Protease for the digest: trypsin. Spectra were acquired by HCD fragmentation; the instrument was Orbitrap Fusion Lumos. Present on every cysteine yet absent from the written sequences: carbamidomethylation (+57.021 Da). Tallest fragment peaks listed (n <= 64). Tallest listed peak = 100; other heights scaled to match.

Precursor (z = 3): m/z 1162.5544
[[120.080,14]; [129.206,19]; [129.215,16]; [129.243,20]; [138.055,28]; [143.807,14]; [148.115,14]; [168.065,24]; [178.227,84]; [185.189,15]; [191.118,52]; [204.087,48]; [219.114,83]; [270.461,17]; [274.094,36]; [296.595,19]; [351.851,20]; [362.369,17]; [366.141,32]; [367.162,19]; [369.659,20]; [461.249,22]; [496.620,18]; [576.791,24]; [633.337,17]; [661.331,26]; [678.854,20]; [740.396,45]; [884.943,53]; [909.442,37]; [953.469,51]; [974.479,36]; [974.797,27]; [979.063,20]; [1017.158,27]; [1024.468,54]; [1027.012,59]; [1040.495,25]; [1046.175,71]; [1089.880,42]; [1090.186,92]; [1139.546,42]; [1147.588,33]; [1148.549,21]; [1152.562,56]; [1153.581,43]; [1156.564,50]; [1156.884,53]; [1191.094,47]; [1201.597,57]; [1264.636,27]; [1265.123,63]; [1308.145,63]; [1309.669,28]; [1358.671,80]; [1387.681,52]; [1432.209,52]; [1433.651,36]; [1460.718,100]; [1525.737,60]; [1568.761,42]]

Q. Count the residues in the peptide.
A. Residue count: 31.

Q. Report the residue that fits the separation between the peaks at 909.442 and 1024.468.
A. The gap amounts to 115.026; the matching residue is aspartate (D) at residue mass 115.027.

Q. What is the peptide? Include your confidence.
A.
* AFMSEGFTSFSQIFHSSDLTIKDTFAEASQR	confident

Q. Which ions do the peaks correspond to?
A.
- immonium F, 120.080
- a2, 191.118
- b2, 219.114
- y4, 461.249
- y10++, 576.791
- y11++, 633.337
- y6, 661.331
- y13++, 740.396
- y16++, 884.943
- y8, 909.442
- y17++, 953.469
- y9, 1024.468
- y18++, 1027.012
- y28+++, 1046.175
- y20++, 1147.588
- y10, 1152.562
- precursor-H2O+++, 1156.564
- precursor-NH3+++, 1156.884
- y21++, 1191.094
- y22++, 1264.636
- y23++, 1308.145
- y24++, 1358.671
- y25++, 1432.209
- b13, 1433.651
- y26++, 1460.718
- y28++, 1568.761